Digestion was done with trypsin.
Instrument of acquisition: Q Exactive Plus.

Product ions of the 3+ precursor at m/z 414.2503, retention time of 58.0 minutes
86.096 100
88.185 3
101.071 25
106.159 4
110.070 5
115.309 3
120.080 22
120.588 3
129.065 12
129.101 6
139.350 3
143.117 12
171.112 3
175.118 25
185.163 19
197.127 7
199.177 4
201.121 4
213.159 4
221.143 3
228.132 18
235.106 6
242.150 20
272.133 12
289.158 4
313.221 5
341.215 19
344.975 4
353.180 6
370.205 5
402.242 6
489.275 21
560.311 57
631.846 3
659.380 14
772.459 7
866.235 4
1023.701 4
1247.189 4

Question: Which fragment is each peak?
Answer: {"y1": 175.118, "y2": 289.158, "y3": 402.242, "y4": 489.275, "y5": 560.311, "y6": 659.380, "y7": 772.459, "b2": 129.065, "b3": 242.150, "b4": 341.215, "y2-NH3": 272.133, "a2": 101.071, "a4": 313.221, "internal VA-CO": 143.117, "internal VA": 171.112, "internal LV-CO": 185.163, "internal SL": 201.121, "internal LV": 213.159, "internal VQ": 228.132, "imm. L/I": 86.096}

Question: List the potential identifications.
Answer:
  GALVQIVASLNR (prob. 0.99)

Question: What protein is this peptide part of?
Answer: Plastid lipid-associated protein/fibrillin conserved domain-containing protein (PHATRDRAFT_33731, B7FTP9), residues 94 to 105.

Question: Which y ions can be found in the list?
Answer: y1, y2, y3, y4, y5, y6 and y7.

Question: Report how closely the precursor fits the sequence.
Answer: -0.7 ppm, based on a calculated m/z of 414.2506.

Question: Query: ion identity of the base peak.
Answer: Peak at m/z 86.096, assigned imm. L/I: the immonium ion of leucine or isoleucine.